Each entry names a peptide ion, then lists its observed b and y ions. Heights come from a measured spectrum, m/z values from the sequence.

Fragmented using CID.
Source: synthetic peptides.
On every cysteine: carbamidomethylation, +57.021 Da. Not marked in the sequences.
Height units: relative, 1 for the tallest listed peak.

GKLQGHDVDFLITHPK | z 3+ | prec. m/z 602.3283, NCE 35
186.124: 0.08 b_2
214.137: 0.01 b_4^2+
244.166: 0.23 y_2
298.182: 0.03 y_5^2+
299.208: 0.04 b_3
311.177: 0.03 b_6^2+
354.724: 0.04 y_6^2+
368.690: 0.15 b_7^2+
381.224: 0.12 y_3
418.225: 0.17 b_8^2+
427.266: 0.05 b_4
428.258: 0.17 y_7^2+
475.738: 0.58 b_9^2+
482.272: 0.50 y_4
484.288: 0.04 b_5
485.771: 0.05 y_8^2+
535.306: 0.26 y_9^2+
549.272: 0.71 b_10^2+
592.819: 0.43 y_10^2+
595.356: 1.00 y_5
605.814: 0.05 b_11^2+
621.347: 0.06 b_6
661.349: 0.06 y_11^2+
662.356: 0.53 b_12^2+
689.859: 0.32 y_12^2+
708.440: 0.52 y_6
712.880: 0.22 b_13^2+
736.374: 0.13 b_7
753.889: 0.15 y_13^2+
781.410: 0.67 b_14^2+
810.431: 0.98 y_14^2+
829.936: 0.06 b_15^2+
835.442: 0.07 b_8
855.509: 0.29 y_7
874.478: 0.03 y_15^2+
950.469: 0.17 b_9
970.536: 0.29 y_8
1069.604: 0.04 y_9
1097.537: 0.07 b_10
1184.631: 0.01 y_10
1210.621: 0.06 b_11
1321.690: 0.01 y_11
1323.706: 0.01 b_12
1424.753: 0.01 b_13

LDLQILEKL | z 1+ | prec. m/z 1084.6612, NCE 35
342.202: 0.07 b_3
389.239: 0.02 y_3
470.261: 0.29 b_4
502.324: 0.21 y_4
583.345: 0.61 b_5
615.408: 0.09 y_5
696.429: 0.34 b_6
743.466: 0.04 y_6
825.472: 0.64 b_7
856.550: 1.00 y_7
953.567: 0.54 b_8
971.577: 0.18 y_8

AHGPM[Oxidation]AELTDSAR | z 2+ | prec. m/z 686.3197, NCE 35
209.103: 0.15 b_2
246.156: 0.02 y_2
266.125: 0.09 b_3
333.188: 0.16 y_3
363.178: 0.01 b_4
396.198: 0.01 y_7^2+
412.192: 0.01 b_8^2+
448.215: 0.04 y_4
505.235: 0.01 y_9^2+
510.213: 0.08 b_5
549.263: 0.05 y_5
553.761: 0.02 y_10^2+
581.250: 0.05 b_6
582.272: 0.20 y_11^2+
599.264: 0.05 b_12^2+
650.801: 0.36 y_12^2+
662.347: 0.14 y_6
710.293: 0.05 b_7
791.389: 0.07 y_7
823.377: 0.02 b_8
862.427: 0.07 y_8
924.424: 0.03 b_9
1009.462: 0.03 y_9
1039.451: 0.17 b_10
1106.515: 0.21 y_10
1126.483: 0.01 b_11
1163.536: 1.00 y_11

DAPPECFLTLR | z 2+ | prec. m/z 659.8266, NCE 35
187.071: 0.01 b_2
284.124: 0.01 b_3
288.203: 0.01 y_2
325.205: 0.01 y_5^2+
381.177: 0.01 b_4
389.251: 0.01 y_3
405.221: 0.01 y_6^2+
502.335: 0.01 y_4
510.219: 0.01 b_5
518.268: 0.01 y_8^2+
566.795: 1.00 y_9^2+
602.313: 0.02 y_10^2+
649.403: 0.01 y_5
670.250: 0.01 b_6
809.434: 0.01 y_6
817.319: 0.01 b_7
930.403: 0.01 b_8
938.476: 0.01 y_7
1031.450: 0.01 b_9
1035.529: 0.04 y_8
1132.582: 0.01 y_9
1144.534: 0.01 b_10
1203.619: 0.01 y_10

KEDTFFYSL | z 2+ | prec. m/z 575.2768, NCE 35
219.134: 0.45 y_2
258.145: 0.01 b_2
311.148: 0.04 b_5^2+
373.172: 0.06 b_3
382.197: 0.44 y_3
466.213: 0.09 b_7^2+
474.219: 0.10 b_4
509.729: 0.80 b_8^2+
529.266: 0.36 y_4
621.288: 0.44 b_5
676.334: 0.07 y_5
768.356: 0.57 b_6
777.382: 0.04 y_6
892.409: 0.02 y_7
931.420: 1.00 b_7
1018.452: 0.49 b_8

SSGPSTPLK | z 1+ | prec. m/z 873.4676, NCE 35
260.197: 0.02 y_2
329.146: 0.02 b_4
357.250: 1.00 y_3
416.178: 0.01 b_5
458.297: 0.10 y_4
517.225: 0.08 b_6
545.329: 0.02 y_5
614.278: 0.01 b_7
642.382: 0.26 y_6
699.404: 0.58 y_7
727.362: 0.11 b_8
786.436: 0.06 y_8

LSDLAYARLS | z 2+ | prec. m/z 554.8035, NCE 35
201.123: 0.07 b_2
219.134: 0.07 y_2
305.171: 0.01 y_5^2+
316.150: 0.27 b_3
375.235: 0.20 y_3
397.232: 0.01 y_7^2+
429.234: 0.18 b_4
446.272: 0.73 y_4
498.261: 0.01 y_9^2+
500.271: 0.43 b_5
502.282: 0.47 b_9^2+
609.336: 1.00 y_5
663.335: 0.16 b_6
680.373: 0.71 y_6
734.372: 0.10 b_7
793.457: 0.09 y_7
890.473: 0.26 b_8
908.484: 0.19 y_8
995.516: 0.04 y_9
1003.557: 0.04 b_9

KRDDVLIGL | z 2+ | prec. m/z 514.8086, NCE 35
189.123: 0.08 y_2
258.132: 0.01 b_4^2+
285.203: 0.02 b_2
302.207: 0.11 y_3
307.666: 0.01 b_5^2+
364.208: 0.15 b_6^2+
400.230: 0.05 b_3
415.292: 0.02 y_4
420.751: 1.00 b_7^2+
449.261: 0.20 b_8^2+
515.257: 0.01 b_4
614.326: 0.11 b_5
629.387: 0.01 y_6
727.410: 0.51 b_6
744.414: 0.01 y_7
840.494: 0.21 b_7
897.515: 0.04 b_8
900.515: 0.01 y_8

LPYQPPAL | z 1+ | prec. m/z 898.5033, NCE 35
300.192: 0.07 y_3
374.207: 0.01 b_3
397.245: 1.00 y_4
502.266: 0.17 b_4
525.303: 0.03 y_5
599.319: 0.07 b_5
688.366: 0.03 y_6
696.372: 0.01 b_6
767.409: 0.16 b_7
785.419: 0.07 y_7

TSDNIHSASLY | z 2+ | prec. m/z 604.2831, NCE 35
182.081: 0.30 y_1
189.087: 0.05 b_2
295.165: 0.27 y_2
304.114: 0.05 b_3
334.654: 0.01 b_6^2+
339.166: 0.01 y_6^2+
378.170: 0.01 b_7^2+
382.197: 0.11 y_3
395.708: 0.02 y_7^2+
413.688: 0.03 b_8^2+
418.157: 0.05 b_4
453.234: 0.03 y_4
457.204: 0.06 b_9^2+
510.243: 0.04 y_9^2+
513.746: 0.90 b_10^2+
531.241: 0.16 b_5
540.266: 0.09 y_5
553.759: 0.06 y_10^2+
668.300: 0.21 b_6
677.325: 0.40 y_6
755.332: 0.05 b_7
790.409: 0.09 y_7
826.369: 0.38 b_8
904.452: 0.10 y_8
913.401: 0.60 b_9
1019.479: 0.30 y_9
1026.485: 1.00 b_10
1106.511: 0.02 y_10